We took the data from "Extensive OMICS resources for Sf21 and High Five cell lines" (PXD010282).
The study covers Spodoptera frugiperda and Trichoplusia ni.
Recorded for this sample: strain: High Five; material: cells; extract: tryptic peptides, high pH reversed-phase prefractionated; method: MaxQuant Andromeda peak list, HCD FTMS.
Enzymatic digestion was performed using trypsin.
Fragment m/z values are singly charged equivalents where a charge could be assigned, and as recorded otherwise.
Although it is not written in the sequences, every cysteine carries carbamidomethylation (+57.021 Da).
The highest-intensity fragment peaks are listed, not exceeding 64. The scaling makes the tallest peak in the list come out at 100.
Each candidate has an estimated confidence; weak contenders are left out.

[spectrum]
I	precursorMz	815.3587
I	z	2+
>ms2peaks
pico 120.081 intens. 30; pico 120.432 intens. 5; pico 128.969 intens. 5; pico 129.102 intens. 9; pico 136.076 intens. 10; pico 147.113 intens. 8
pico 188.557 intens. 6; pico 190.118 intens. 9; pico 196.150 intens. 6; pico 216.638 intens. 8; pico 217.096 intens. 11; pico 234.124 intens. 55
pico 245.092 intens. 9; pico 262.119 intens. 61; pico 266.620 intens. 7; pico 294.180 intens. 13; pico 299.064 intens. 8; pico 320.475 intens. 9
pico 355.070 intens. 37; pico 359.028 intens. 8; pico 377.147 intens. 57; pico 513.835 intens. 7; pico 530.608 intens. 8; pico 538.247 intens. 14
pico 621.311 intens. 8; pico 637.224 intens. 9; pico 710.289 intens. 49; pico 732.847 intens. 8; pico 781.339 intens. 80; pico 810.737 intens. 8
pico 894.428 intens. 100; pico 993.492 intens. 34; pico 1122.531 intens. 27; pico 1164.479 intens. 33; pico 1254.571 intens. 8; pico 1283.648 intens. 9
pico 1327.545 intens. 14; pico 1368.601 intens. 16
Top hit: NFDMEVLAGDEDFK
Confidence: firm
PTMs: none
Precursor error: +0.0 ppm
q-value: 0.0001
Measured neutral mass: 1628.703 Da
Residues the ladder does not order: N1-F2, G9-D10, E11-D12
Peak annotations:
147.11: y1
294.18: y2
538.25: y4
710.29: y6
781.34: y7
894.43: y8
993.49: y9
1122.53: y10
1368.60: y12
262.12: b2
377.15: b3
637.22: b5
129.10: y1-H2O
245.09: b2-NH3
234.12: a2
120.08: immonium F